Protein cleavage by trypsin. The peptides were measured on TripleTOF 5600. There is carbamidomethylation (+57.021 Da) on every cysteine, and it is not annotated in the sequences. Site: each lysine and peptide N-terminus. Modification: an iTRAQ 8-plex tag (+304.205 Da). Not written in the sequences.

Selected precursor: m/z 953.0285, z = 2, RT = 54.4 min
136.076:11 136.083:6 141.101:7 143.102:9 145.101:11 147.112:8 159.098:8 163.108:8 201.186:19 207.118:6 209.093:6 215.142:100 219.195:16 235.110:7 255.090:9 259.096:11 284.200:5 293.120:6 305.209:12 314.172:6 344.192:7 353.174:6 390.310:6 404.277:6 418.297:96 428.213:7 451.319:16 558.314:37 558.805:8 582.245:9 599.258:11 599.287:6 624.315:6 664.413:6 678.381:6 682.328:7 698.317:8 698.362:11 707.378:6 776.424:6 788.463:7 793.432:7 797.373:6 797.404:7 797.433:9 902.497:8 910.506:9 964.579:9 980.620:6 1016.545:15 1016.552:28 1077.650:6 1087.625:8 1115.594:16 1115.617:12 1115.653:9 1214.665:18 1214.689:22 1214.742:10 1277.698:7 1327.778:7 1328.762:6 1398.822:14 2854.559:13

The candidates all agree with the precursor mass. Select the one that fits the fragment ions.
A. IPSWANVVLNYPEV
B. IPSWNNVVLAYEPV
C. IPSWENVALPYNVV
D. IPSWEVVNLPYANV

Chosen: B (IPSWNNVVLAYEPV).

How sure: 99%
Fragment annotation: 136.076: Y immonium, 215.142: y2, 284.200: internal-VLA, 418.297: b1, 599.258: internal-PSWNN, 788.463: b4, 902.497: b5, 1016.545: b6, 1087.625: a7, 1115.617: b7, 1214.689: b8, 1327.778: b9, 1398.822: b10